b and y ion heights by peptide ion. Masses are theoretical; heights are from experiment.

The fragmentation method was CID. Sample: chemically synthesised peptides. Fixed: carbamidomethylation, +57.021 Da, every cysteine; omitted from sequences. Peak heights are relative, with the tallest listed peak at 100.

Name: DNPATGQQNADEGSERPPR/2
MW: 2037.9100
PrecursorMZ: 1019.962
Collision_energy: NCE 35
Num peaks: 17
369.22 3 y3
525.33 7 y4
684.29 1 b7
798.42 10 y7
812.35 2 b8
821.38 1 y15^2
856.90 3 y16^2
884.38 4 b17^2
905.43 8 y17^2
926.40 1 b9
927.46 33 y8
962.45 100 y18^2
997.43 7 b10
1112.46 4 b11
1113.53 4 y10
1514.60 1 b15
1670.70 5 b16

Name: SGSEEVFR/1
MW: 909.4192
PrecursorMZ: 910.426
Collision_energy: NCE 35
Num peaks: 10
322.19 9 y2
361.14 2 b4
421.26 56 y3
490.18 21 b5
550.30 100 y4
589.25 17 b6
679.34 5 y5
736.31 7 b7
766.37 20 y6
823.39 8 y7

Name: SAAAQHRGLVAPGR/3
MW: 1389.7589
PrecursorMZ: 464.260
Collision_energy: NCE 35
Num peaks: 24
159.08 10 b2
175.12 1 y1
230.11 10 b3
283.64 1 b6^2
301.15 4 b4
329.19 9 y3
361.69 8 b7^2
390.20 5 b8^2
400.23 14 y4
413.26 14 y8^2
429.21 2 b5
446.74 31 b9^2
481.79 20 y9^2
496.28 14 b10^2
499.30 18 y5
531.79 10 b11^2
545.82 38 y10^2
566.27 3 b6
581.33 55 y11^2
608.83 5 b13^2
612.38 9 y6
616.85 100 y12^2
652.37 3 y13^2
669.40 7 y7

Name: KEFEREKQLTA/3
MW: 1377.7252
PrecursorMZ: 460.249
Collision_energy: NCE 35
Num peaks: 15
191.10 10 y2
304.19 2 y3
405.21 2 b3
410.20 21 b6^2
423.25 11 y7^2
432.25 2 y4
487.77 2 y8^2
538.28 7 b8^2
560.34 1 y5
561.30 49 y9^2
594.82 36 b9^2
625.82 100 y10^2
645.35 18 b10^2
690.36 2 b5
819.40 1 b6

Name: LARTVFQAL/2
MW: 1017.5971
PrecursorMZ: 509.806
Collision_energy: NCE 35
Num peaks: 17
185.13 2 b2
203.14 13 y2
331.20 5 y3
341.23 4 b3
344.71 2 b6^2
408.74 12 b7^2
417.75 2 y7^2
442.28 3 b4
444.26 100 b8^2
453.26 2 y8^2
478.27 11 y4
541.35 14 b5
678.38 4 y6
688.41 16 b6
816.47 39 b7
834.48 5 y7
887.51 11 b8

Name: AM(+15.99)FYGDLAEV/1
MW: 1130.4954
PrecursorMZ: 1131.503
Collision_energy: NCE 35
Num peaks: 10
366.15 2 b3
529.21 3 b4
586.23 3 b5
603.30 4 y6
701.26 14 b6
766.36 9 y7
814.34 39 b7
885.38 77 b8
913.43 17 y8
1014.42 100 b9